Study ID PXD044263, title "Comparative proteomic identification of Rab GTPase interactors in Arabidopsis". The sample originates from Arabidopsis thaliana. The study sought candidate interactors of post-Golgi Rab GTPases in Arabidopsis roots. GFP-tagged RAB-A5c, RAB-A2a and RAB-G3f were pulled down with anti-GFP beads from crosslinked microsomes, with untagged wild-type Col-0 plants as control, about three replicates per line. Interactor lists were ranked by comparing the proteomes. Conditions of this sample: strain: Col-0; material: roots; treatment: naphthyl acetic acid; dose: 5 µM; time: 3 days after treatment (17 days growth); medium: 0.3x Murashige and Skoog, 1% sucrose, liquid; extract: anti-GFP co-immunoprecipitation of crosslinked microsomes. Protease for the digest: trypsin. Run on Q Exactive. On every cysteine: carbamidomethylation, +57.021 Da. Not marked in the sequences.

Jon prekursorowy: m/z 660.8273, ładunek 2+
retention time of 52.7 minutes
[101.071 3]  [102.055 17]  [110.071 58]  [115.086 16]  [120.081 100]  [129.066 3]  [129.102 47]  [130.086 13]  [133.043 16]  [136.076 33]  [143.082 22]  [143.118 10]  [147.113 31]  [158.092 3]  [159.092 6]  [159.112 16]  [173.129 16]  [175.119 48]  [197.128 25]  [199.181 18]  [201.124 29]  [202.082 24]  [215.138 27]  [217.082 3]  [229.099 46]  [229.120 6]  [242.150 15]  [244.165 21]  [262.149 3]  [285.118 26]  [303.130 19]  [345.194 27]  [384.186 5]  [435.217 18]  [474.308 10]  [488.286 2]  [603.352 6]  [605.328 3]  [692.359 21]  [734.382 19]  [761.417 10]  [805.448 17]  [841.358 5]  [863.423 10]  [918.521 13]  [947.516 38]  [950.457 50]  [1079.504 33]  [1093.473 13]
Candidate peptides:
1. AAVESEMEVLSR - 99%
Formula: C54H93N15O21S
Backbone bonds with an ion: 9 of 11
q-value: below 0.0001
Precursor neutral mass: 1319.640 Da
Identified fragments: 102.055 is immonium E; 115.086 is a2; 143.082 is b2; 158.092 is y1-NH3; 175.119 is y1; 242.150 is b3; 262.149 is y2; 474.308 is y4; 603.352 is y5; 734.382 is y6; 863.423 is y7; 950.457 is y8; 1079.504 is y9